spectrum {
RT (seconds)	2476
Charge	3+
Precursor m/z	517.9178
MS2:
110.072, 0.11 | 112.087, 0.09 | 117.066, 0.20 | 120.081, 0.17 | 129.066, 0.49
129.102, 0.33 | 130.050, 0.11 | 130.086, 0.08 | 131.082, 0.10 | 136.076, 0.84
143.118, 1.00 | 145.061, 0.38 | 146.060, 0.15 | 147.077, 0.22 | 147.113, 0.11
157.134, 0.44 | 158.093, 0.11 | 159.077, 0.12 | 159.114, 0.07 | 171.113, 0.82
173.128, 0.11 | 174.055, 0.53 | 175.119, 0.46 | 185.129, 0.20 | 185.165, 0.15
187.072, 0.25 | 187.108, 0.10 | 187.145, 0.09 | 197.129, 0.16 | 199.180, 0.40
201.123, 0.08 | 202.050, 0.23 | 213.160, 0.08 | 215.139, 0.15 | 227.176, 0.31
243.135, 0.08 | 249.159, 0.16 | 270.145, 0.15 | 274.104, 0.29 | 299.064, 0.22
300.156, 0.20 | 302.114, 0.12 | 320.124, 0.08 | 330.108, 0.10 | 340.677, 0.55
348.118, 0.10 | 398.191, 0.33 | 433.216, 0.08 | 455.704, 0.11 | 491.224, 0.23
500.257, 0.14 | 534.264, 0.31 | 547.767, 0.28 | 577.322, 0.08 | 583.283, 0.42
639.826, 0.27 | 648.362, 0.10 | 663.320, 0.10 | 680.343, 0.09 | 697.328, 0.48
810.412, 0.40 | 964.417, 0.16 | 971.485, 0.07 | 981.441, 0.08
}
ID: SGELAIADDYGRER - 99%
Molecular formula: C64H102N20O25
Calculated mass: 1550.7325 Da
Mass error: -0.6 ppm
Matched intensity: 36%
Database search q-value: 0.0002
Precursor neutral mass: 1550.732 Da
Order not shown by the fragments: S1-G2, Y10-E13
Annotation:
y(1) +R: 175.119
y(5): 680.343
y(5)^2+: 340.677
y(6)^2+ +D: 398.191
y(7)^2+ +D: 455.704
y(8) +A: 981.441
y(8)^2+: 491.224
y(9)^2+ +I: 547.767
y(10)^2+ +A: 583.283
y(11)^2+ +L: 639.826
b(2) +SG: 145.061
b(3) +E: 274.104
y(1)-NH3: 158.093
y(4)-NH3: 500.257
y(5)-NH3: 663.320
y(8)-NH3: 964.417
a(2): 117.066
GEL internal: 300.156
R-NH3 immonium: 112.087
Y immonium: 136.076

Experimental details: Digestion protease: trypsin. Acquisition: HCD on Q Exactive.